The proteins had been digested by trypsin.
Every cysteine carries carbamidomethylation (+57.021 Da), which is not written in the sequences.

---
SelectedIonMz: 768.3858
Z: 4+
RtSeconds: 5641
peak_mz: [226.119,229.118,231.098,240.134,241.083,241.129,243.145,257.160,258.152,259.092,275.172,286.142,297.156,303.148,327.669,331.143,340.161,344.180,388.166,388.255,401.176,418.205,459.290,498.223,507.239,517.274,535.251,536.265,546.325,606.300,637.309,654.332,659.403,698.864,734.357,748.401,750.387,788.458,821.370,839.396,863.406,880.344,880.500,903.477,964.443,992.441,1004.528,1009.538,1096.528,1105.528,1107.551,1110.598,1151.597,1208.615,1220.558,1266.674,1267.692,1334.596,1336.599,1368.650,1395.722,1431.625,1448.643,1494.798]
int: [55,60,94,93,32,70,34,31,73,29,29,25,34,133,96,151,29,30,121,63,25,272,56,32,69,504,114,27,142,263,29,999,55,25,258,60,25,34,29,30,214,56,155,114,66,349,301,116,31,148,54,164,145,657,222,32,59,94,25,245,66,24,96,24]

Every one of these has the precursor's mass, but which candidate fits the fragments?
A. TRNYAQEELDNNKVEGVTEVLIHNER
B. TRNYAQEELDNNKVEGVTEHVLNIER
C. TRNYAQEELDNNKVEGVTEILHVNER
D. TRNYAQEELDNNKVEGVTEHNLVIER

Option: C; peptide: TRNYAQEELDNNKVEGVTEILHVNER.

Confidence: firm
Peak labels: 654.332 y5; 517.274 y4; 992.441 b8; 418.205 y3; 606.300 b5; 734.357 b6; 1220.558 b10; 863.406 b7; 1110.598 y9; 880.500 y7; 1105.528 b9; 1009.538 y8; 1448.643 b12; 327.669 y5^2; 231.098 int(TE); 1334.596 b11; 241.129 b2-17; 1395.722 y12; 964.443 a8; 229.118 int(LD); 243.145 int(NK); 241.083 int(EE-18); 1266.674 y11; 344.180 int(TEI); 259.092 int(EE); 637.309 y5-17; 286.142 int(VEG); 401.176 y3-17; 750.387 y6-17; 1431.625 b12-17; 1494.798 y13